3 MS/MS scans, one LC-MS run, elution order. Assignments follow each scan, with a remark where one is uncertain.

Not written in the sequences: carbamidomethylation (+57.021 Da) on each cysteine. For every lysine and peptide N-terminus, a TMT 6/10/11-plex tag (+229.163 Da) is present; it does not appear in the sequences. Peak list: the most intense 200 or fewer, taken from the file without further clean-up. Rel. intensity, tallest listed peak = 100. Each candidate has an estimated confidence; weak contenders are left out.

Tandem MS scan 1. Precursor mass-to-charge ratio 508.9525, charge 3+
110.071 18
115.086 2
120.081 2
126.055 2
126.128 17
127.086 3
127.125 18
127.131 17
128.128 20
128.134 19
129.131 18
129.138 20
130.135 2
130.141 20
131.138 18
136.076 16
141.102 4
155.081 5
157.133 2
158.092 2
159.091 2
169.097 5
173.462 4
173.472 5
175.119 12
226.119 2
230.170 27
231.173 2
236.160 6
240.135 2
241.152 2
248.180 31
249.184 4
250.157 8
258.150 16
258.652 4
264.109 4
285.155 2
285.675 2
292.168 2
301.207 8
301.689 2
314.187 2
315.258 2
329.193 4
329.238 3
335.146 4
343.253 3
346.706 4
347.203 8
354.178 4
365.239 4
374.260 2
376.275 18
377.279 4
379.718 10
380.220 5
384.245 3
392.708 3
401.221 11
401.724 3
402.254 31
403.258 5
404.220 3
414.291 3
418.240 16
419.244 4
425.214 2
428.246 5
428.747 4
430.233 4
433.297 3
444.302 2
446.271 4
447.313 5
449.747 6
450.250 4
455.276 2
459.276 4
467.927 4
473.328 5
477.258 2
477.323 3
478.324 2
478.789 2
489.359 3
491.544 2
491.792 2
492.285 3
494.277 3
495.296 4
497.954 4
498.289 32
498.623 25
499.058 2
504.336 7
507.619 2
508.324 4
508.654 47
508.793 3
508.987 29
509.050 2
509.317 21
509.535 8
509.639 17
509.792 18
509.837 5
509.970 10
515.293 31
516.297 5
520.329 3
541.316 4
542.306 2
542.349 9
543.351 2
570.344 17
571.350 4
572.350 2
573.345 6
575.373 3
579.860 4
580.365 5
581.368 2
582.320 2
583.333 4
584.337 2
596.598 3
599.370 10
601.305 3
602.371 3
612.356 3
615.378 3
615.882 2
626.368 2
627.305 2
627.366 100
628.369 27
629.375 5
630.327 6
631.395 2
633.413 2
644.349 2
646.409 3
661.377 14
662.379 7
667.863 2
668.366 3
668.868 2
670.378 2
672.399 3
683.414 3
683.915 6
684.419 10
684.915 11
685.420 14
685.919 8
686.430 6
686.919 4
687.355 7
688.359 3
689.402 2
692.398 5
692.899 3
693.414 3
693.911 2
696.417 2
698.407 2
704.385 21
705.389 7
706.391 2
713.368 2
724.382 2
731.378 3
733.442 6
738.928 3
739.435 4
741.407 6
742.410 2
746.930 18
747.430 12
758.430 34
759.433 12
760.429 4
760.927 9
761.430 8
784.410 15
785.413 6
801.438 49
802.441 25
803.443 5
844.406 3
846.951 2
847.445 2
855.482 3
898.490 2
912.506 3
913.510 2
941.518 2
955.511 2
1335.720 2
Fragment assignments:
175.119  y1 +R
446.271  y4 +SAI
583.333  y5 +H
292.168  y5++
696.417  y6 +L
329.238  b1 +V
515.293  b3 +EG
630.327  b4 +D
731.378  b5 +T
941.518  b7 +PL
158.092  y1-NH3
713.368  b5-H2O
110.071  immonium H
230.170  cleaved tag
126.128  reporter
127.125  reporter
127.131  reporter
128.128  reporter
128.134  reporter
129.131  reporter
129.138  reporter
130.135  reporter
130.141  reporter
131.138  reporter
231.173  cleaved tag M+1
516.297  b3 M+1
584.337  y5 M+1
Matches:
- VEGDTPLHSAIR via the M+1 peak	toss-up

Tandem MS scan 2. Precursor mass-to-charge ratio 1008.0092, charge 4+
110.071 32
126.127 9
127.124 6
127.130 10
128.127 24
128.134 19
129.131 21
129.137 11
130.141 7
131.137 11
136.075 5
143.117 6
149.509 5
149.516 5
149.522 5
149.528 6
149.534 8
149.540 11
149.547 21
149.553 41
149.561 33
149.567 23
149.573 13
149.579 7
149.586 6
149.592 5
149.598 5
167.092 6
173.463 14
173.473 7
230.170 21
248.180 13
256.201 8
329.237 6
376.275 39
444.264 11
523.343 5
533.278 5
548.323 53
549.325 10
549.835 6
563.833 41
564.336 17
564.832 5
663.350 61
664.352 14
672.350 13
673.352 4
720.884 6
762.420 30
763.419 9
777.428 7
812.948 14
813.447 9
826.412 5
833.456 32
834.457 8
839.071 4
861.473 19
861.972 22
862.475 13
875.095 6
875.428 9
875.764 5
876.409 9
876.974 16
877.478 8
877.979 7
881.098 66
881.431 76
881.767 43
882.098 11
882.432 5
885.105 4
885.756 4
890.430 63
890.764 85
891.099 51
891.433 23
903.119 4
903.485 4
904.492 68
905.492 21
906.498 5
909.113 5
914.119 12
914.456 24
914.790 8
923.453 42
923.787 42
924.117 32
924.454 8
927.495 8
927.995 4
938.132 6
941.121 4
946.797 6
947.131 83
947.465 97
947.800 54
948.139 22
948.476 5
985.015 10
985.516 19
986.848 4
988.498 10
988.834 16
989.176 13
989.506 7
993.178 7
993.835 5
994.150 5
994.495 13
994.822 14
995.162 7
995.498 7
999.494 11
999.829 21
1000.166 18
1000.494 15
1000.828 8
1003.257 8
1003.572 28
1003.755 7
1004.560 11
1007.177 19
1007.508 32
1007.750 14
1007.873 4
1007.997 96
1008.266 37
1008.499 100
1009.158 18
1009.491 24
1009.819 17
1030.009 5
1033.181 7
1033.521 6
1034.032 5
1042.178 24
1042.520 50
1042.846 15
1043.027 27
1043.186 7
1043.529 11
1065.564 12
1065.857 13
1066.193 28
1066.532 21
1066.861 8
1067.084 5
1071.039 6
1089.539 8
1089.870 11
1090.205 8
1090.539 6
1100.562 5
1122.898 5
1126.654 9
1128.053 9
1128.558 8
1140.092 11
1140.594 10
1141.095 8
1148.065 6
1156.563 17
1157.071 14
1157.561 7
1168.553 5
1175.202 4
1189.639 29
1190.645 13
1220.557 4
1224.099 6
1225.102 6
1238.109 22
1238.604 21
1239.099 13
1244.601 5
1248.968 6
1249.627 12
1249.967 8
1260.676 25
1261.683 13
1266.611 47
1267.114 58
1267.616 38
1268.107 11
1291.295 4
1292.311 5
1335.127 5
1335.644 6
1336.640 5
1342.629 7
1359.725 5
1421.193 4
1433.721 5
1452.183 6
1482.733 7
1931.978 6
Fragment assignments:
376.275  y1 +K
548.323  y3 +GD
663.350  y4 +N(+0.98)
762.420  y5 +V
833.456  y6 +A
904.492  y7 +A
1003.572  y8 +V
1189.639  y9 +W
1260.676  y10 +A
1030.009  y19++
329.237  b1 +V
444.264  b2 +D
672.350  b4 +NN
1126.654  b6 +PK
563.833  b6++
720.884  b9++ +PGC
777.428  b10++ +I
812.948  b11++ +A
876.974  b12++ +Q
927.495  b13++ +T
985.015  b14++ +D
946.797  b24+++
1003.257  precursor-NH3++++
1007.508  precursor++++
110.071  immonium H
136.075  immonium Y
230.170  cleaved tag
126.127  reporter
127.124  reporter
127.130  reporter
128.127  reporter
128.134  reporter
129.131  reporter
129.137  reporter
130.141  reporter
131.137  reporter
549.325  y3 M+1
564.336  b6++ M+1
664.352  y4 M+1
673.352  b4 M+1
763.419  y5 M+1
813.447  b11++ M+1
834.457  y6 M+1
877.478  b12++ M+1
877.979  b12++ M+2
905.492  y7 M+1
906.498  y7 M+2
927.995  b13++ M+1
947.131  b24+++ M+1
947.465  b24+++ M+2
947.800  b24+++ M+3
985.516  b14++ M+1
1190.645  y9 M+1
1261.683  y10 M+1
Matches:
- VDNNPKPGCIAQTDNGGGGYGHVAWVAAVN(+0.98)GDK via the M+2 peak	very likely
Backbone bonds with an ion: 19 of 32 | Protein's organism: Chaetomium thermophilum | Residues whose order the peaks leave open: P5-K6, P7-C9, N15-V23, G31-D32

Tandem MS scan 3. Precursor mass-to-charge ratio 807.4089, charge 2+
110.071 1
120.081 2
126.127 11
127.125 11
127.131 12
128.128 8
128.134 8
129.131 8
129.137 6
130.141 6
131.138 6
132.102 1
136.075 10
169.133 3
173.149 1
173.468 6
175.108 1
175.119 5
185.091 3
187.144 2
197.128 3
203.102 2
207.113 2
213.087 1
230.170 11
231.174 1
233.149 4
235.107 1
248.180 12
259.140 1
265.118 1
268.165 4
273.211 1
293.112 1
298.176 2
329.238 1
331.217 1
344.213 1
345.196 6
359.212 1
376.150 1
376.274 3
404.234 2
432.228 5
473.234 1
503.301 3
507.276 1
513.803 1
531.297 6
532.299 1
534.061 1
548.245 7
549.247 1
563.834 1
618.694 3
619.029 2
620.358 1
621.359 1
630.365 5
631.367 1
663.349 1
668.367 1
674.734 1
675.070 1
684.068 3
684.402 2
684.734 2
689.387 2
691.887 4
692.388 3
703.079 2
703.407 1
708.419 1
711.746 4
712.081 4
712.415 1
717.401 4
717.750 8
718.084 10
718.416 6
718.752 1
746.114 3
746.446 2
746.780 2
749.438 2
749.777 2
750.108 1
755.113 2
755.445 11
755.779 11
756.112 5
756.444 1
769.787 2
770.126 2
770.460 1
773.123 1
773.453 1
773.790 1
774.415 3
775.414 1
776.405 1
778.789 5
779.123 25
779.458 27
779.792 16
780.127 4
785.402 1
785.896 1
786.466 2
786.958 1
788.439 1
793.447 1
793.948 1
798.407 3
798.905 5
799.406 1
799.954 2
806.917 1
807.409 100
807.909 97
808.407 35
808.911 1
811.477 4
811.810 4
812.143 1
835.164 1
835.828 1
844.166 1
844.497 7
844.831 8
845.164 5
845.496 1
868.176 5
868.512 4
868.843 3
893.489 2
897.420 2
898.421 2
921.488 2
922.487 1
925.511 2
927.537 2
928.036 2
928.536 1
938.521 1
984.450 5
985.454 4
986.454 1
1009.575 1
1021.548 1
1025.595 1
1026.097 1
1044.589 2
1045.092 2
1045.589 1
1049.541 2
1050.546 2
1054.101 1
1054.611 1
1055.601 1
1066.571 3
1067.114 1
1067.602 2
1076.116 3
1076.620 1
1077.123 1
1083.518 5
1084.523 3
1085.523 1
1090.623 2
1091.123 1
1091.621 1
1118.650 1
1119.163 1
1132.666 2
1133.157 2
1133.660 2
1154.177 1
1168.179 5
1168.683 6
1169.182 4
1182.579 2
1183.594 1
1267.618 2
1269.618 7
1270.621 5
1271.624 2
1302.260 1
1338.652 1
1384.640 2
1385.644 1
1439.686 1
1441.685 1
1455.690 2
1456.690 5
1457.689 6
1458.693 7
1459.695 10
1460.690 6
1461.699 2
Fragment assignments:
175.119  y1 +R
897.420  y7
984.450  y8 +S
1083.518  y9 +V
1182.579  y10 +V
1269.618  y11 +S
345.196  b1 +D
432.228  b2 +S
531.297  b3 +V
630.365  b4 +V
717.401  b5 +S
774.415  b6 +G
921.488  b7 +F
1049.541  b8 +Q
1267.618  b9 +W(+31.99)
1338.652  b10 +A
1439.686  b11 +T
259.140  y2-NH3
548.245  y4-NH3
404.234  a2
503.301  a3
893.489  a7
1021.548  a8
798.407  precursor-H2O++
807.409  precursor++
120.081  immonium F
230.170  cleaved tag
126.127  reporter
127.125  reporter
127.131  reporter
128.128  reporter
128.134  reporter
129.131  reporter
129.137  reporter
130.141  reporter
131.138  reporter
231.174  cleaved tag M+1
532.299  b3 M+1
549.247  y4-NH3 M+1
631.367  b4 M+1
775.414  b6 M+1
798.905  precursor-H2O++ M+1
799.406  precursor-H2O++ M+2
807.909  precursor++ M+1
808.407  precursor++ M+2
808.911  precursor++ M+3
898.421  y7 M+1
922.487  b7 M+1
985.454  y8 M+1
986.454  y8 M+2
1050.546  b8 M+1
1084.523  y9 M+1
1085.523  y9 M+2
1270.621  y11 M+1
1271.624  y11 M+2
Matches:
- DSVVSGFQW(+31.99)ATR	very likely
Backbone bonds with an ion: 11 of 11 | Protein's organism: Chaetomium thermophilum | Residues whose order the peaks leave open: none

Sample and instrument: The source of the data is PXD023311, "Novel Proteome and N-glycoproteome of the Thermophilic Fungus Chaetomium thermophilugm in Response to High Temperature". Biological source: Thermochaetoides thermophila. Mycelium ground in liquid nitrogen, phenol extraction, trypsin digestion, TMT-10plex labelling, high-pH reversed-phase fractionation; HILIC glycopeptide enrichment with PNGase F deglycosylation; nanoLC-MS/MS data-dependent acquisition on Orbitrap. Sample conditions: strain: CGMCC 3.17990; material: mycelium; medium: CCM medium; time: 3 days growth; temperature: 30, 50 and 55 °C mixed in one TMT set; fraction: 15. Proteins were cut into peptides with trypsin. Mass spectrometer: Q Exactive Plus. Fragmentation method: HCD.